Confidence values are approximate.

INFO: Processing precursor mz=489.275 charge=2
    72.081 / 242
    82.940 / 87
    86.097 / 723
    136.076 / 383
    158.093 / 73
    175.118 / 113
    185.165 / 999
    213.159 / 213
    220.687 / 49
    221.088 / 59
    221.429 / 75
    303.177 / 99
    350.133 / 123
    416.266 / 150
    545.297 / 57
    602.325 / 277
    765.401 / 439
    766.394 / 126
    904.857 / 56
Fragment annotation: imm. V 72.081, imm. L/I 86.097, imm. Y 136.076, y1-NH3 158.093, y1 175.118, a2 185.165, b2 213.159, y3 303.177, internal YGE 350.133, y4 416.266, y5 545.297, y6 602.325
Top hit: LVYGELAGR
Match confidence: 99%
Competing matches: nothing close
Modifications: none; Molecular formula: C44H72N12O13; Share of listed intensity explained: 79%; Bonds covered: 6 of 8; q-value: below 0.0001; Species: Streptococcus pneumoniae; Observed mass: 976.535 Da

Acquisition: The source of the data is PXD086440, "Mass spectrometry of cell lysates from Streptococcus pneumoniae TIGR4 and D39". Species in the dataset: Streptococcus pneumoniae TIGR4 and Streptococcus pneumoniae D39. Digestion was done with trypsin. For these measurements the instrument was Q Exactive HF.